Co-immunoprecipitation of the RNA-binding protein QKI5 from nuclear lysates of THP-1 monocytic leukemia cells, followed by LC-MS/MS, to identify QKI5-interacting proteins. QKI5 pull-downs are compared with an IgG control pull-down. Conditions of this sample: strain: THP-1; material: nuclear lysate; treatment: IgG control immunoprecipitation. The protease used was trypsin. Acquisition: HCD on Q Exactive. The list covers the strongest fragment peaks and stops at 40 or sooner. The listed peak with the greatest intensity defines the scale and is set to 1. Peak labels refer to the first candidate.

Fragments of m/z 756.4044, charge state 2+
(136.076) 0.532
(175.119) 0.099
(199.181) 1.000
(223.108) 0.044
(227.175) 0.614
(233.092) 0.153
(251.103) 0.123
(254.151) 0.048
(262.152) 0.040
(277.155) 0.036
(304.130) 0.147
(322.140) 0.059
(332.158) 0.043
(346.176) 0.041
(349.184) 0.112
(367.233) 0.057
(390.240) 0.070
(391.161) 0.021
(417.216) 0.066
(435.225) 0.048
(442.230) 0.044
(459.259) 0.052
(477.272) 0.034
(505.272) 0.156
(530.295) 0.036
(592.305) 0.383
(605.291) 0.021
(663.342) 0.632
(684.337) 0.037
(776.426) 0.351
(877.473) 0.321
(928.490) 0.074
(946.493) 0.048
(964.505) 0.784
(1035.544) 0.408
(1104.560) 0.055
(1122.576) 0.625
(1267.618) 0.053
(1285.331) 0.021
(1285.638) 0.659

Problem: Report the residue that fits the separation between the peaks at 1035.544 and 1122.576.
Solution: The interval measures 87.032 and matches serine (S), residue mass 87.032.

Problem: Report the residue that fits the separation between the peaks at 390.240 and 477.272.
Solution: The residue matching the gap of 87.032 is serine (S), residue mass 87.032.

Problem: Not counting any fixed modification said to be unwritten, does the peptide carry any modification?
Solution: Modifications to report: none.

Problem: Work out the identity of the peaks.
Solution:
y1+: 175.12
y2+: 262.15
y3+: 349.18
y5+: 505.27
y6+: 592.31
y7+: 663.34
y8+: 776.43
y9+: 877.47
y10+: 964.51
y11+: 1035.54
y12+: 1122.58
y13+: 1285.64
b2+: 227.18
b3+: 390.24
b4+: 477.27
y3-NH3+: 332.16
y10-H2O+: 946.49
y12-H2O+: 1104.56
y13-H2O+: 1267.62
b4-H2O+: 459.26
b5-H2O+: 530.30
a2+: 199.18
YS-CO internal: 223.11
YS-H2O internal: 233.09
YS internal: 251.10
IY internal: 277.16
YSA-H2O internal: 304.13
YSA internal: 322.14
IYSA internal: 435.23
imm Y: 136.08

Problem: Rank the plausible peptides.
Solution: LIYSASTLASGVSSR, probability 99%

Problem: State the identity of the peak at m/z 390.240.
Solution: The identity of the m/z 390.240 peak is b3+: the first 3 residues (LIY), charge 1+.

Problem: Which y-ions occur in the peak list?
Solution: y1, y2, y3, y5, y6, y7, y8, y9, y10, y11, y12 and y13.